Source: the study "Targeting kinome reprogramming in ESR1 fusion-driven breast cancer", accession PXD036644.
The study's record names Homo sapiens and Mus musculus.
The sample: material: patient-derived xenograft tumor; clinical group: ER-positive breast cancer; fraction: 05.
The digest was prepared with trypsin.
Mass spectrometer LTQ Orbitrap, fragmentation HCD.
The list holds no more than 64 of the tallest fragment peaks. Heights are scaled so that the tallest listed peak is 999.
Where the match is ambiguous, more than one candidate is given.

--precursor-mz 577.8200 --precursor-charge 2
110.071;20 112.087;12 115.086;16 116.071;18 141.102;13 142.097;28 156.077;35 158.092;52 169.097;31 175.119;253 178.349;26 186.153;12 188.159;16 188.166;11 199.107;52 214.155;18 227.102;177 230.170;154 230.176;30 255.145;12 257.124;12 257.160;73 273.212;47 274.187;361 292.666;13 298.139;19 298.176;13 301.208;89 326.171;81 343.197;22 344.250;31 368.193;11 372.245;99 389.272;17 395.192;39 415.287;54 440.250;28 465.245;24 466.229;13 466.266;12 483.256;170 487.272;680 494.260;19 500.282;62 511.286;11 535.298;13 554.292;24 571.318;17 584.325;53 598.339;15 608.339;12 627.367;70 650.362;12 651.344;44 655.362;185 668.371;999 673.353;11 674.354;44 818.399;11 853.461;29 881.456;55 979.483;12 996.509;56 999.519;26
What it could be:
1. (tmt)-AADPAPEVR (99%)
Chemical formula: C47[13C]4H84N13[15N]O16
Calculated mass: 1153.6294 Da
Matched intensity: 86%
Bond coverage: 7 of 8
Order not shown by the fragments: P6-E7
Peak labels: y6 668.371 | b3 487.272 | y2 274.187 | y1 175.119 | b5 655.362 | int(PE) 227.102 | y4-NH3 483.256 | intact tag 230.170 | b2 372.245 | b1 301.208 | int(PEV) 326.171 | y2-NH3 257.160 | a5 627.367 | y4 500.282 | b7 881.456 | b4 584.325 | int(PE-CO) 199.107 | y1-NH3 158.092 | a1 273.212 | y6-NH3 651.344 | int(PAPE) 395.192 | int(PA) 169.097 | a2 344.250 | a7 853.461 | y5-NH3 554.292 | int(APE) 298.139 | int(PAPEV) 494.260 | y5 571.318 | int(PA-CO) 141.102 | imm. R-NH3 112.087 | y6-H2O 650.362